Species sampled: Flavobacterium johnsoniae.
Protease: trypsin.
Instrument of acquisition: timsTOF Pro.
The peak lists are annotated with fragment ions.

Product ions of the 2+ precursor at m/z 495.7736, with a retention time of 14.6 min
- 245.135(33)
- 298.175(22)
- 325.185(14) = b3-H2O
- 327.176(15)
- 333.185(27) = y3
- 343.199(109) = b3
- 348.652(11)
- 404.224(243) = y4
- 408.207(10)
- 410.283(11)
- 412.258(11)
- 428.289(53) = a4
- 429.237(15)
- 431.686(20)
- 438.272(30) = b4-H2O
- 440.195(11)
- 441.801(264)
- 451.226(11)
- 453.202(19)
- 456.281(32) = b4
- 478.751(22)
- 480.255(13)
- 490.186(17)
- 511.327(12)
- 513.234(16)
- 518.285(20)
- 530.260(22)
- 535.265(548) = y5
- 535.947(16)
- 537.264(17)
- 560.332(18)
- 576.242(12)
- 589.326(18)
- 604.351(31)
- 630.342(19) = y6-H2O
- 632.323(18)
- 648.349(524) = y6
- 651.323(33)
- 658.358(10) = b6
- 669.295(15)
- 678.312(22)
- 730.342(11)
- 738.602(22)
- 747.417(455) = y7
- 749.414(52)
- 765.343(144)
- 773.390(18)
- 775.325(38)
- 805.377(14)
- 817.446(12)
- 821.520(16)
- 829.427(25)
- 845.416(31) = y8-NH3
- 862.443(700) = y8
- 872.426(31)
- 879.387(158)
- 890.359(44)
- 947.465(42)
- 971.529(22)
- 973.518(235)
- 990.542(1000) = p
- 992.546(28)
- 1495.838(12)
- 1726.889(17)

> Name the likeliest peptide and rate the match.
KDVIMATGR [almost certain, 99%]
Another precursor seems to contribute: LNSC[Carbamidomethyl]LEEK (2+, m/z 496.74): y4 = 518.285, y5 = 678.312, y6 = 765.343, y7 = 879.387